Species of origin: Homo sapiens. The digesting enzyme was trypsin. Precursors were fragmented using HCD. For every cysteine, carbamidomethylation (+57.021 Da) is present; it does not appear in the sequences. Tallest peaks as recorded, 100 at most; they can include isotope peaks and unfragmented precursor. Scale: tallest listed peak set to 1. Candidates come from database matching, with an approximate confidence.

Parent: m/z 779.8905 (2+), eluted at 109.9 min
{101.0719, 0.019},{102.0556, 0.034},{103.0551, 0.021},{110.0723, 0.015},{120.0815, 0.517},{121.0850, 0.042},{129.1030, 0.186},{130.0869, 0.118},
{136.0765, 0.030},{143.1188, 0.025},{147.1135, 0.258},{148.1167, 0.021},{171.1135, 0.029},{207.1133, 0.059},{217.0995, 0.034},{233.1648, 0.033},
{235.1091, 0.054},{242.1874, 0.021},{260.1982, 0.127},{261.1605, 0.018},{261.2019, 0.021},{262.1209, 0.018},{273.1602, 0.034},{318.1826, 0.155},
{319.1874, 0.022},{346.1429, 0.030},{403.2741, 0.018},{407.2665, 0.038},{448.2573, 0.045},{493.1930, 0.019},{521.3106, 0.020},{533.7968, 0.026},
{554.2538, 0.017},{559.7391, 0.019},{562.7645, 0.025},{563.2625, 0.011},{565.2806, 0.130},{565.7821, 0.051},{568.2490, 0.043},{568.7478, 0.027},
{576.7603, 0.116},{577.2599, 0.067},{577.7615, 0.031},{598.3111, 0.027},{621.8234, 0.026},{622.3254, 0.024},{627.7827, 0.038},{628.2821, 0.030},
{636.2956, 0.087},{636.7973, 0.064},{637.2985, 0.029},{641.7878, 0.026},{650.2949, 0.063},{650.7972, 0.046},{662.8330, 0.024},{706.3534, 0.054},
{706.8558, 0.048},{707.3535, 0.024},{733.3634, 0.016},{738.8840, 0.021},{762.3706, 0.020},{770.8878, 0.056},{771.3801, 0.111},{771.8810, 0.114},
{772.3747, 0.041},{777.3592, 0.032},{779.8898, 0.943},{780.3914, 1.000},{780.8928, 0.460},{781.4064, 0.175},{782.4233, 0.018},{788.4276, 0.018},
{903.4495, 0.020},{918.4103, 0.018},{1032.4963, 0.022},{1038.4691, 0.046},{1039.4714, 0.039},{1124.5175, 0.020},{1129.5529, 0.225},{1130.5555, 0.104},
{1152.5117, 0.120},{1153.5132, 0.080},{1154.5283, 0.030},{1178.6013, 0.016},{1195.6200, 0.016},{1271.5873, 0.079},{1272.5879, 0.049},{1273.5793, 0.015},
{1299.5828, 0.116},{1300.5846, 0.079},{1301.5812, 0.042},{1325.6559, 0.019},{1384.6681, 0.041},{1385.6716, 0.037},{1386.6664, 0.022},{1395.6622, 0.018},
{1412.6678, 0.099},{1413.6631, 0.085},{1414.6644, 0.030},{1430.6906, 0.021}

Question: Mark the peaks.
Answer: 147.1135 [y1+ +K], 260.1982 [y2+ +L], 407.2665 [y3+ +F], 521.3106 [y4+ +N], 782.4233 [y6+ +FN], 533.7968 [y8++ +QR], 1195.6200 [y9+ +E], 598.3111 [y9++], 662.8330 [y10++ +E], 706.3534 [y11++ +S], 235.1091 [b2+ +FS], 493.1930 [b4+ +EE], 777.3592 [b6+ +QR], 1038.4691 [b8+ +FN], 1152.5117 [b9+ +N], 576.7603 [b9++], 1299.5828 [b10+ +F], 650.2949 [b10++], 1412.6678 [b11+ +L], 129.1030 [y1-H2O+], 130.0869 [y1-NH3+], 242.1874 [y2-H2O+], 1178.6013 [y9-NH3+], 217.0995 [b2-H2O+], 346.1429 [b3-H2O+], 568.2490 [b9-NH3++], 641.7878 [b10-NH3++], 207.1133 [a2+], 1124.5175 [a9+], 1271.5873 [a10+], 1384.6681 [a11+], 770.8878 [p-H2O++], 771.3801 [p-NH3++], 779.8898 [p++], 233.1648 [int FL-CO], 261.1605 [int FL], 262.1209 [int FN], 101.0719 [imm. Q], 102.0556 [imm. E], 120.0815 [imm. F], 121.0850 [imm. F isotope], 148.1167 [y1+ isotope], 261.2019 [y2+ isotope], 568.7478 [b9-NH3++ isotope], 577.2599 [b9++ isotope], 577.7615 [b9++ 2nd isotope], 650.7972 [b10++ isotope], 706.8558 [y11++ isotope], 707.3535 [y11++ 2nd isotope], 771.8810 [p-NH3++ isotope], 780.3914 [p++ isotope], 780.8928 [p++ 2nd isotope], 1039.4714 [b8+ isotope], 1153.5132 [b9+ isotope], 1272.5879 [a10+ isotope], 1300.5846 [b10+ isotope], 1301.5812 [b10+ 2nd isotope], 1385.6716 [a11+ isotope], 1386.6664 [a11+ 2nd isotope], 1413.6631 [b11+ isotope], 1414.6644 [b11+ 2nd isotope]

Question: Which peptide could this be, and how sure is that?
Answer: FSEEQRFNNFLK
Estimated confidence: 0.99

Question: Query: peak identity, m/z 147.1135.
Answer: The signal at m/z 147.1135 corresponds to y1+, namely the last residue (K), charge 1+.

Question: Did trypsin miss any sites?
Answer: It contains 1, located after R6.

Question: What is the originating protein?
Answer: X-ray repair cross-complementing protein 5 (XRCC5, P13010), residues 649 to 660.